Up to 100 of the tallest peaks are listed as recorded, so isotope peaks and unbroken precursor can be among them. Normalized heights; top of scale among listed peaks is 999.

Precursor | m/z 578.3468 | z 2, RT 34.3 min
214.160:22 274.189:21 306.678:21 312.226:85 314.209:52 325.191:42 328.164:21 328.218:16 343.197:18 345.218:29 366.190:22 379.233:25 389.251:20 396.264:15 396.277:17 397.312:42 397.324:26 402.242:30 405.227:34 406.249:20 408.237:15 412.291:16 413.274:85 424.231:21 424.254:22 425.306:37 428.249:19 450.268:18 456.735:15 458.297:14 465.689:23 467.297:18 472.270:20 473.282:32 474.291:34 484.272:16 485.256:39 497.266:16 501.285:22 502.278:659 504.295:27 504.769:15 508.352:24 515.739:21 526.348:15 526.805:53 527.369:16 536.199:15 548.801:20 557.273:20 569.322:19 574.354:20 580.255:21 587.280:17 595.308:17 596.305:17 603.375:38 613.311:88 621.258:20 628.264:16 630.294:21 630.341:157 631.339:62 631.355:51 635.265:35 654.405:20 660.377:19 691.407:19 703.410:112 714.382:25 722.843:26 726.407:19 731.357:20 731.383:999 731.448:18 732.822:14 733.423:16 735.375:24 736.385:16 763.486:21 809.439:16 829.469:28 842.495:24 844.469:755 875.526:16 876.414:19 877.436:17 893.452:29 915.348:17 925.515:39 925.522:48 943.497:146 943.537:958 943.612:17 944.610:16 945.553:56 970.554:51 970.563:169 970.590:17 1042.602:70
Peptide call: IVVITQPMVR
Probability: 99%
Theoretical neutral mass: 1154.6846 Da
Matched intensity: 66%
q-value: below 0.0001
Protein: Carboxypeptidase Q (CCNA_02627, A0A0H3CB13)
Precursor neutral mass: 1154.679 Da
Residues whose order the peaks leave open: V9-R10
Fragment annotation: 274.189 y2 +VR, 405.227 y3 +M, 502.278 y4 +P, 630.341 y5 +Q, 731.383 y6 +T, 366.190 y6++, 844.469 y7 +I, 943.537 y8 +V, 472.270 y8++, 1042.602 y9 +V, 312.226 b3 +IVV, 425.306 b4 +I, 526.348 b5 +T, 654.405 b6 +Q, 485.256 y4-NH3, 613.311 y5-NH3, 925.522 y8-H2O, 508.352 b5-H2O, 314.209 int(VIT), 343.197 int(ITQ), 413.274 int(VVIT), 631.339 y5 isotope

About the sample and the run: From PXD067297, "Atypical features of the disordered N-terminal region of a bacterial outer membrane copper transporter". The sample material stems from Caulobacter vibrioides NA1000. Conditions of this sample: strain: NA1000; medium: PYE. Protein cleavage by trypsin. MS/MS acquired on timsTOF Pro.